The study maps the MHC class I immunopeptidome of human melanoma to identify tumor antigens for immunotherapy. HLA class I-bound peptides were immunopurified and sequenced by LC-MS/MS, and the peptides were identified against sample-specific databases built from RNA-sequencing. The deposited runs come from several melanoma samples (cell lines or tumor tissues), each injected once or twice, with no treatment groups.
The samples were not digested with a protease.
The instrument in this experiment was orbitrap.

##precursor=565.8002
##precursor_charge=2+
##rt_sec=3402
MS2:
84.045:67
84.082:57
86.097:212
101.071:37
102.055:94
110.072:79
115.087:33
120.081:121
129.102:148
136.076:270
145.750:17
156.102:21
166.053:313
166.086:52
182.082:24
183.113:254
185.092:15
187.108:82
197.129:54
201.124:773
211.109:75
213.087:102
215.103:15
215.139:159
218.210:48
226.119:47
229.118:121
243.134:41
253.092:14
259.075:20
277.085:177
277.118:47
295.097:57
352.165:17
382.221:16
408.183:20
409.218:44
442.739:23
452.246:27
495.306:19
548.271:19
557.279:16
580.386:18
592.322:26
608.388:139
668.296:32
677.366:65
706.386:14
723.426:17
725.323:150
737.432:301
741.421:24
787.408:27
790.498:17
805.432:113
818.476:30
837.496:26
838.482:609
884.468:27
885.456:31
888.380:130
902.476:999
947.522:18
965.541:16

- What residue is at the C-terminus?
  Methionine, symbol M.

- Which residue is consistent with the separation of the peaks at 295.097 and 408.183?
  Difference 113.086, in line with leucine or isoleucine (L/I) (residue mass 113.084).

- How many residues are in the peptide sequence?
  It has 9 residues.

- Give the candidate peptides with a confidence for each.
  EVPQRLLEM(+15.99) 99%

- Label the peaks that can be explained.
  84.05 imm E-H2O
86.10 imm L/I
101.07 imm Q
102.06 a1+
166.05 y1+
197.13 internal VP
201.12 a2+
211.11 b2-H2O+
215.14 internal LE-CO
226.12 internal PQ
229.12 b2+
243.13 internal LE
277.09 y2-H2O+
295.10 y2+
382.22 internal PQR
408.18 y3+
442.74 y7-H2O++
495.31 internal PQRL
557.28 precursor-NH3++
592.32 b5-H2O+
608.39 internal PQRLL
677.37 y5+
706.39 b6-NH3+
737.43 internal PQRLLE
741.42 y6-CH4SO+
787.41 y6-H2O+
805.43 y6+
838.48 y7-CH4SO+
884.47 y7-H2O+
885.46 y7-NH3+
902.48 y7+
947.52 b8-H2O+
965.54 b8+

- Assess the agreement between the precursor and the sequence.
  The error is +5.0 ppm relative to the theoretical m/z of 565.7973.